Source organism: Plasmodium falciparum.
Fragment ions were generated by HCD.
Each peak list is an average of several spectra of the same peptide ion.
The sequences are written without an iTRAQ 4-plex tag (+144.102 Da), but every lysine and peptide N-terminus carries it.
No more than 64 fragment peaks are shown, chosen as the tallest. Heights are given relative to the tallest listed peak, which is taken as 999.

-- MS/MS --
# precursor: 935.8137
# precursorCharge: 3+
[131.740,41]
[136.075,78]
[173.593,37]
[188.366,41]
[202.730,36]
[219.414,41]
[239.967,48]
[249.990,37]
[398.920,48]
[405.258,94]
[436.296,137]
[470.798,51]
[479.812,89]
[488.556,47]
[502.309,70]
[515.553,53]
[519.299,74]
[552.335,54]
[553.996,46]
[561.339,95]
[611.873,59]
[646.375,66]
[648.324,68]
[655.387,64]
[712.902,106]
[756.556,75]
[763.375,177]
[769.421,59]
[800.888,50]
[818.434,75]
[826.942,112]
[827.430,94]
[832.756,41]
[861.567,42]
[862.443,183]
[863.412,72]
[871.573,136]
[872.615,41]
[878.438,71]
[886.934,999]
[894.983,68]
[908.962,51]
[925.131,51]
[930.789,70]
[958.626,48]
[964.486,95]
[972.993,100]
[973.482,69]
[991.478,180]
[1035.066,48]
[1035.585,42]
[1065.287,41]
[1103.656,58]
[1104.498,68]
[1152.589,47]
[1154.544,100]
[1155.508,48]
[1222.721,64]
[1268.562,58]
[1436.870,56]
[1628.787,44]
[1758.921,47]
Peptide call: KLLLDSYTSNNNYEVDENNK (99%)
Modifications: only the fixed ones | Elemental formula: C113[13C]9H193N30[15N]3O42 | Backbone bonds with an ion: 14 of 19
Ion assignments:
405.258: y2
519.299: y3
648.324: y4
763.375: y5
862.443: y6
991.478: y7
1154.544: y8
1268.562: y9
756.556: b4
871.573: b5
436.296: b5²⁺
958.626: b6
479.812: b6²⁺
561.339: b7²⁺
1222.721: b8
611.873: b8²⁺
655.387: b9²⁺
769.421: b11²⁺
973.482: y7-H2O
470.798: b6-H2O²⁺
1103.656: b7-H2O
552.335: b7-H2O²⁺
646.375: b9-H2O²⁺
136.075: immonium Y